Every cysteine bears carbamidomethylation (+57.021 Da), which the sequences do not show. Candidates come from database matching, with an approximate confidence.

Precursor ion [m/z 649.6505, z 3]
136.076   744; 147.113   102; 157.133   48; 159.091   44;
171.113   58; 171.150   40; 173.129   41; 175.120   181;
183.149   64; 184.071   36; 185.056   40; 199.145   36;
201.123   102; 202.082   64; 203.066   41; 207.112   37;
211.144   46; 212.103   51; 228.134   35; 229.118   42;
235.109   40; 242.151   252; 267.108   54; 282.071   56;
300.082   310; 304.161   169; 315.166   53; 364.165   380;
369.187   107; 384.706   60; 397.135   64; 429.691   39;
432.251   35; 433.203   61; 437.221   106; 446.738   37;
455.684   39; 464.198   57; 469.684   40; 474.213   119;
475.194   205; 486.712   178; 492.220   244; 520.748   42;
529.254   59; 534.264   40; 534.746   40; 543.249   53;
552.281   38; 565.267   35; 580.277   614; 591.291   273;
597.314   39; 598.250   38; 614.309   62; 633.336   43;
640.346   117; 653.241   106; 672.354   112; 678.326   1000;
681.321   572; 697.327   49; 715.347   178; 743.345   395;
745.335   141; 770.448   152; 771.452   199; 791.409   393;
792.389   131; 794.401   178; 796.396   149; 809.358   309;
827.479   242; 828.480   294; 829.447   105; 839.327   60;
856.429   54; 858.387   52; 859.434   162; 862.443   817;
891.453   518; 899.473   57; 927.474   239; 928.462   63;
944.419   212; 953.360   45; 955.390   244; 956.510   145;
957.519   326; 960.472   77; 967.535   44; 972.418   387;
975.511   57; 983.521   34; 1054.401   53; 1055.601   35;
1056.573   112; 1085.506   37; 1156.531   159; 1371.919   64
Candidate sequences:
  NDPRDPNYLAISVQCGK - 99%
Modifications: only the fixed ones; Formula: C82H131N25O28S; Theoretical neutral mass: 1945.9316 Da; Error: -1.0 ppm; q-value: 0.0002; From protein: Squalene synthase (SMACR_07413, A0A8S8ZKQ9); Organism: Sordaria macrospora; Observed mass: 1945.930 Da; Residues whose order the peaks leave open: N1-D2, P3-D5, P6-N7, C15-G16
Fragment matches: immonium Y 136.076, y_1 147.113, int IS-28 173.129, int IS 201.123, a_2 202.082, int PN 212.103, int VQ 228.134, int SVQ 315.166, y_3 364.165, int DPR 369.187, y_4-18 474.213, y_4-17 475.194, b_8^2 486.712, y_4 492.220, b_9-17^2 534.746, b_9^2 543.249, y_5 591.291, b_5 598.250, y_6 678.326, int PRDPNY 743.345, y_7 791.409, b_14^2 792.389, b_7 809.358, y_15^2 859.434, y_8 862.443, a_8 944.419, b_8-17 955.390, y_9-18 957.519, b_8 972.418, y_9 975.511, b_9 1085.506, b_10 1156.531

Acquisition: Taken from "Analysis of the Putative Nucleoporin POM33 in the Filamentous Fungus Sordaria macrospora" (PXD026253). Source organism: Sordaria macrospora. Mycelium grown 3 d in liquid BMM; anti-TagRFP-T immunoprecipitation on Protein G Dynabeads; SDS-PAGE, lanes cut into 4 pieces, tryptic in-gel digestion, C18 StageTips; nanoLC C18 94 min gradient, Q Exactive HF, top10 HCD DDA; MaxQuant LFQ. Sample conditions: material: mycelium; medium: biomalt maize medium (BMM), liquid; time: 3 days growth; extract: anti-TagRFP-T pulldown, in-gel tryptic digest. Proteolysis: trypsin. The mass spectrometer was Q Exactive HF. Fragment m/z values are singly charged equivalents where a charge could be assigned, and as recorded otherwise.